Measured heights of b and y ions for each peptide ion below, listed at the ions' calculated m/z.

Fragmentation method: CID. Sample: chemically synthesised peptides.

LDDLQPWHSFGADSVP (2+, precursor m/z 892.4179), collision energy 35
585.288	2	b5
741.836	2	b13^2
778.362	5	y14^2
779.357	2	y8
785.352	7	b14^2
834.886	100	b15^2
835.876	6	y15^2
868.420	1	b7
1199.548	4	y11
1367.638	2	b12
1668.765	1	b15

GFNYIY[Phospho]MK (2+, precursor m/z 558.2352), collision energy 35
205.097	15	b2
278.153	14	y2
319.140	26	b3
399.169	2	y5^2
456.190	74	y6^2
482.203	43	b4
521.183	83	y3
529.724	12	y7^2
595.287	32	b5
634.267	100	y4
797.330	73	y5
838.317	13	b6
911.373	72	y6
969.358	51	b7

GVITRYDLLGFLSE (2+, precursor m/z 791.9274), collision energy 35
235.092	6	y2
348.177	16	y3
403.214	2	b7^2
495.245	7	y4
516.298	2	b9^2
527.330	8	b5
544.809	3	b10^2
552.266	28	y5
618.343	43	b11^2
657.340	2	y11^2
665.350	30	y6
674.885	47	b12^2
690.393	7	b6
713.882	3	y12^2
718.401	68	b13^2
763.417	1	y13^2
778.435	6	y7
805.420	12	b7
893.461	3	y8
918.504	36	b8
1031.588	100	b9
1056.525	5	y9
1088.610	23	b10
1212.626	2	y10
1235.678	58	b11
1313.674	3	y11
1348.762	28	b12